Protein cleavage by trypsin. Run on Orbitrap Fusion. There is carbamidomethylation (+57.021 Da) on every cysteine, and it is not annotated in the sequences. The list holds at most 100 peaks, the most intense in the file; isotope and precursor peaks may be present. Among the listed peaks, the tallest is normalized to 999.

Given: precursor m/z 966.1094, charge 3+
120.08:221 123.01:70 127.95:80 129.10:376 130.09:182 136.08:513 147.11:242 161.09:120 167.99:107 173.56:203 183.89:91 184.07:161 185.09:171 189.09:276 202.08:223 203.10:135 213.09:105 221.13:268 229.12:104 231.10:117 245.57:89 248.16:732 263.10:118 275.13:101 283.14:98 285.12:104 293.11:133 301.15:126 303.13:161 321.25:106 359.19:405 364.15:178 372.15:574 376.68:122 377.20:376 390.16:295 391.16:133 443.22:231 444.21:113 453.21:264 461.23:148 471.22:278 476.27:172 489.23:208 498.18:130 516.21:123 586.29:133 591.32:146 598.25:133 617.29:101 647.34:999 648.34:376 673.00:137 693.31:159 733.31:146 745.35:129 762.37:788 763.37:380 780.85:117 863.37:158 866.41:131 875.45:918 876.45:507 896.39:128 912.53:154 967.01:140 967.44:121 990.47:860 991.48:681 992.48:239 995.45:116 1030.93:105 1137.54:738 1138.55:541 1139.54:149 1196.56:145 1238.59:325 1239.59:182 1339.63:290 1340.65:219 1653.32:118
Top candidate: TSNSVQQYKDNYETTFDLDGNVETK
Chance of being right: 99%
Modifications: none; Calculated mass: 2895.3046 Da; Error: +0.6 ppm; Bonds covered: 17 of 24; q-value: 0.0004; Residues the ladder does not order: T1-S2, Y8-E13, G20-N21
Annotation:
m/z 147.11: y1
m/z 248.16: y2
m/z 377.20: y3
m/z 476.27: y4
m/z 647.34: y6
m/z 762.37: y7
m/z 875.45: y8
m/z 990.47: y9
m/z 1137.54: y10
m/z 1238.59: y11
m/z 1339.63: y12
m/z 189.09: b2
m/z 303.13: b3
m/z 390.16: b4
m/z 489.23: b5
m/z 617.29: b6
m/z 745.35: b7
m/z 129.10: y1-H2O
m/z 130.09: y1-NH3
m/z 359.19: y3-H2O
m/z 285.12: b3-H2O
m/z 372.15: b4-H2O
m/z 471.22: b5-H2O
m/z 161.09: a2
m/z 275.13: a3
m/z 461.23: a5
m/z 184.07: internal-SN-H2O
m/z 185.09: internal-TT-H2O
m/z 202.08: internal-SN
m/z 203.10: internal-TT
m/z 213.09: internal-ET-H2O
m/z 229.12: internal-DL
m/z 231.10: internal-ET
m/z 263.10: internal-FD
m/z 283.14: internal-NSV-H2O
m/z 293.11: internal-YE
m/z 301.15: internal-NSV
m/z 364.15: internal-TFD
m/z 443.22: internal-SVQQ
m/z 444.21: internal-NVET
m/z 120.08: Imm-F
m/z 136.08: Imm-Y
m/z 391.16: b4 isotope
m/z 648.34: y6 isotope
m/z 763.37: y7 isotope
m/z 876.45: y8 isotope
m/z 991.48: y9 isotope
m/z 992.48: y9 2nd isotope
m/z 1138.55: y10 isotope
m/z 1139.54: y10 2nd isotope
m/z 1239.59: y11 isotope